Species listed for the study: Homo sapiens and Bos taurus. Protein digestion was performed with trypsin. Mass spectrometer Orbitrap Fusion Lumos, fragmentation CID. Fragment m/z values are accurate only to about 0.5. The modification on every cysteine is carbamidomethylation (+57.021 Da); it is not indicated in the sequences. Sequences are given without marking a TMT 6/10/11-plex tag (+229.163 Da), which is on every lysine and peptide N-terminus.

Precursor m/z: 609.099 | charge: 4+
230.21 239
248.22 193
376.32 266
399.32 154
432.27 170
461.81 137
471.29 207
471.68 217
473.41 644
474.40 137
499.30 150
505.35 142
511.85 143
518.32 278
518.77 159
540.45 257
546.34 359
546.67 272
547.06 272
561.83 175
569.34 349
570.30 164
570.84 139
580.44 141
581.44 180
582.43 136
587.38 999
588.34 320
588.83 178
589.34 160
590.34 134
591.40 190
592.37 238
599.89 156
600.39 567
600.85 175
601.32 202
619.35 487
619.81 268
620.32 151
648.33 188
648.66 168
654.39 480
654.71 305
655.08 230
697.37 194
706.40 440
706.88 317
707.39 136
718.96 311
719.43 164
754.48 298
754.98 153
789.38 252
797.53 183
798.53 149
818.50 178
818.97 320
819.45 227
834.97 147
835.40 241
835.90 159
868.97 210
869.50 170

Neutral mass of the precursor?
The calculation (m/z − 1.00728) × 4 returns 2432.367 Da.

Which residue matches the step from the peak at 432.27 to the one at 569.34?
The gap amounts to 137.07; the matching residue is histidine (H) at residue mass 137.06.

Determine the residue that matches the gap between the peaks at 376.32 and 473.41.
Here the gap is 97.09, a match for proline (P) with its residue mass of 97.05.

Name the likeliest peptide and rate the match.
SDHQTQAGKPQPLNPK
ID confidence: 99%

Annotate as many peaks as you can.
- 376.32: y1
- 432.27: b2
- 473.41: y2
- 474.40: y2 iso1
- 499.30: b7(2+)
- 546.34: y11(3+) or b11(3+)
- 569.34: b3
- 570.30: b3 iso1
- 587.38: y3
- 588.34: y3 iso1
- 654.71: b14(3+)
- 697.37: b4
- 706.40: b9(2+)
- 718.96: y9(2+)
- 754.48: y10(2+)
- 797.53: y5
- 818.50: y11(2+)
- 868.97: y12(2+)

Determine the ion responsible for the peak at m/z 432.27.
m/z 432.27 is identified as b2, representing the first 2 residues (SD), charge 1+.

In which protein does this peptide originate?
Beta-crystallin B2 (CRYBB2, P02522, Bos taurus), residues 3 to 18.